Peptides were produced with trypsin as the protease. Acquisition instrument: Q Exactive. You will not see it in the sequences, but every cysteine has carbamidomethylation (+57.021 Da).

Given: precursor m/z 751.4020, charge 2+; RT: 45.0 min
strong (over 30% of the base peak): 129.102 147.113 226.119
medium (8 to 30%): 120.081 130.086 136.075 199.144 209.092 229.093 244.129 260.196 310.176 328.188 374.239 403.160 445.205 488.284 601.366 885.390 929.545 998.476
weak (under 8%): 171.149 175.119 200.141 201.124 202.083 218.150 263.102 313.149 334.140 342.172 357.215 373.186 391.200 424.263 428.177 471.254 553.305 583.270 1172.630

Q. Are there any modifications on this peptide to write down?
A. The answer is no.

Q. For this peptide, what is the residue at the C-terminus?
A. It is lysine (K).

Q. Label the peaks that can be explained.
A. 147.113 is y1+, 260.196 is y2+, 374.239 is y3+, 488.284 is y4+, 601.366 is y5+, 929.545 is y8+, 1172.630 is y10+, 202.083 is b2+, 445.205 is b4+, 129.102 is y1-H2O+, 130.086 is y1-NH3+, 357.215 is y3-NH3+, 471.254 is y4-NH3+, 313.149 is b3-NH3+, 428.177 is b4-NH3+

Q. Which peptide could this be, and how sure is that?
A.
1. SNKDQTNLLNNLK - confident, 99%
Probable co-eluting peptide: DKFILSSQSGEYK, 2+, precursor 751.38. Ions: 244.129 is b2+, 310.176 is y2+, 391.200 is b3+, 583.270 is y5+, 885.390 is y8+, 998.476 is y9+